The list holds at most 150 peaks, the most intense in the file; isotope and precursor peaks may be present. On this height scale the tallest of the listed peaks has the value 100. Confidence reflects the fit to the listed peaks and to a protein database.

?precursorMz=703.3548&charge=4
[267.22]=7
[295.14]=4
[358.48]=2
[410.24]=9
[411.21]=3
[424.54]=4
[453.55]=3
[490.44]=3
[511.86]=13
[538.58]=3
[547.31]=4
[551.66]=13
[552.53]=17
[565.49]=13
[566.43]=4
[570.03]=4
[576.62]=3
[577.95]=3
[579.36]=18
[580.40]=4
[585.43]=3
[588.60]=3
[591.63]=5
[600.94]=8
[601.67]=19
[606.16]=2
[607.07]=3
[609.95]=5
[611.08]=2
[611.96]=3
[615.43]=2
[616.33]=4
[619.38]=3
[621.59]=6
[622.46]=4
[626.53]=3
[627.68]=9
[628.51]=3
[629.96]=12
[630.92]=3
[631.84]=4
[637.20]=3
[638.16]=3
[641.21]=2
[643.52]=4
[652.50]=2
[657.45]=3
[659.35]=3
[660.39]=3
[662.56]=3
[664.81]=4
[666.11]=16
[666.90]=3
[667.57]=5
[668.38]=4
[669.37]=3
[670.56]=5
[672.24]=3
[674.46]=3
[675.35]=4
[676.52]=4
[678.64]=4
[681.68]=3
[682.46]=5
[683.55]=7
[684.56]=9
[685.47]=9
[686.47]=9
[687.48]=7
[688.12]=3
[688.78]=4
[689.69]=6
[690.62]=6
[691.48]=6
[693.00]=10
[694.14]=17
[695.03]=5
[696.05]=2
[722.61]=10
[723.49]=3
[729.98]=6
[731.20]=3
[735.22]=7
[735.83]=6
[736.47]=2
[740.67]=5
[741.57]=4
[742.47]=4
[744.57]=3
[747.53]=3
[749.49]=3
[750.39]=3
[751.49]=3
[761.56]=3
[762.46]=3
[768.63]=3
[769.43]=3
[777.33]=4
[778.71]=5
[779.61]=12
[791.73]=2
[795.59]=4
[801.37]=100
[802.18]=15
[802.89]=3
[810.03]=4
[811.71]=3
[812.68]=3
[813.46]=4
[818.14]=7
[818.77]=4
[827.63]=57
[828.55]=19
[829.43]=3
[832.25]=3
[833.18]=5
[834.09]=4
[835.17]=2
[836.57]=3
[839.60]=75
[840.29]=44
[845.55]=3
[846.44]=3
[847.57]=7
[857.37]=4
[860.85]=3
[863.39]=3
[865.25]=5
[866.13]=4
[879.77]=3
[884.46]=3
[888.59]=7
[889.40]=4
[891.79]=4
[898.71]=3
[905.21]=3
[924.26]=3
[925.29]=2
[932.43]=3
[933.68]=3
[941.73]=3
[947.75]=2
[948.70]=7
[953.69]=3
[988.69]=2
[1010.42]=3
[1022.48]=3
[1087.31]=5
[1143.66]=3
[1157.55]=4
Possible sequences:
#1 FFDPVEM[Oxidation]KFPLITQPVHFYGPER	99%
Error: -1.3 ppm
Intensity explained: 33%
Backbone bonds with an ion: 8 of 22
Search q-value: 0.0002
Residues whose order the peaks leave open: P4-E6, M7-K8, T13-R23
Peak labels: y11++ = 666.11 | y12++ +I = 722.61 | y14++ +PL = 827.63 | y17+++ +M[Oxidation]KF = 693.00 | y20+++ +PVE = 801.37 | y21+++ +D = 839.60 | b2 +FF = 295.14 | b3 +D = 410.24 | b8 = 1010.42 | b9 +F = 1157.55 | b9++ = 579.36 | b10++ +P = 627.68 | b11++ +L = 684.56 | b3 iso1 = 411.21

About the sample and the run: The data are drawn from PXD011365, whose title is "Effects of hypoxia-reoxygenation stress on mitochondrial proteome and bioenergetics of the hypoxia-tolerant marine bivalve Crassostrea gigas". The sample under study is from Magallana gigas. Sample details: material: gill mitochondria; extract: phosphoprotein-enriched mitochondrial proteins. Proteolysis: trypsin. Fragment tolerance: 0.5 m/z.